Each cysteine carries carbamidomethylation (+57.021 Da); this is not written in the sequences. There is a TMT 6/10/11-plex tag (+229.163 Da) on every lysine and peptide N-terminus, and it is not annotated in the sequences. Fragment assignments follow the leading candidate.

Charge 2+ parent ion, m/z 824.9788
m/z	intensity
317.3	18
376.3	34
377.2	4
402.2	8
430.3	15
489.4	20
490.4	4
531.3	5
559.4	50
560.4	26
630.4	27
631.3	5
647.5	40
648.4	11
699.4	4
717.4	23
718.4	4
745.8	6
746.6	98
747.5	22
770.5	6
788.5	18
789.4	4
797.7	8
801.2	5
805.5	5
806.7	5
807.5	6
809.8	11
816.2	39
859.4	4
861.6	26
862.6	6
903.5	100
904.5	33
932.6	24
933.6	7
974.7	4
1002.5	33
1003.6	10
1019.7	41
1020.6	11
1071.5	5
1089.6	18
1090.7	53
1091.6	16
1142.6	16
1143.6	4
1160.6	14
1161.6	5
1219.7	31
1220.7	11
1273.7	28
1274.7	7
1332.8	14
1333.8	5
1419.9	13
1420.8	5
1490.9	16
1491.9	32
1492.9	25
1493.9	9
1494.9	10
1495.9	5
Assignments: 376.3 = y1 +K, 489.4 = y2 +L, 560.4 = y3 +A, 647.5 = y4 +S, 746.6 = y5 +V, 861.6 = y6 +D, 932.6 = y7 +A, 1019.7 = y8 +S, 1090.7 = y9 +A, 1219.7 = y10 +E, 1332.8 = y11 +I, 317.3 = b1 +S, 430.3 = b2 +I, 559.4 = b3 +E, 630.4 = b4 +A, 717.4 = b5 +S, 788.5 = b6 +A, 903.5 = b7 +D, 1002.5 = b8 +V, 1089.6 = b9 +S, 1160.6 = b10 +A, 1273.7 = b11 +L, 699.4 = b5-H2O, 770.5 = b6-H2O, 1071.5 = b9-H2O, 1142.6 = b10-H2O, 402.2 = a2, 531.3 = a3, 816.2 = prec-H2O 2+, 377.2 = y1 M+1, 490.4 = y2 M+1, 631.3 = b4 M+1, 648.4 = y4 M+1, 718.4 = b5 M+1, 747.5 = y5 M+1, 789.4 = b6 M+1, 862.6 = y6 M+1, 904.5 = b7 M+1, 933.6 = y7 M+1, 1003.6 = b8 M+1, 1020.6 = y8 M+1, 1091.6 = y9 M+1, 1143.6 = b10-H2O M+1, 1161.6 = b10 M+1, 1220.7 = y10 M+1, 1274.7 = b11 M+1, 1333.8 = y11 M+1
Plausible peptides:
1. SIEASADVSALK	confident, 99%
Calculated mass: 1647.9449 Da | Explained intensity: 86% | Bond coverage: 11 of 11 | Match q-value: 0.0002 | Source protein: Protein AHNAK2 (AHNAK2, Q8IVF2) | Neutral mass: 1647.943 Da | Order not fixed by the main ion series: none

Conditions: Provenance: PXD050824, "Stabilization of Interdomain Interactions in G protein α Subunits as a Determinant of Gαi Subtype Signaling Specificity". The biological source of the sample is Homo sapiens. The peptides result from digestion with trypsin. The instrument in this experiment was Orbitrap Fusion; ions were fragmented by CID. The fragment scans are low resolution (about ±0.5 m/z).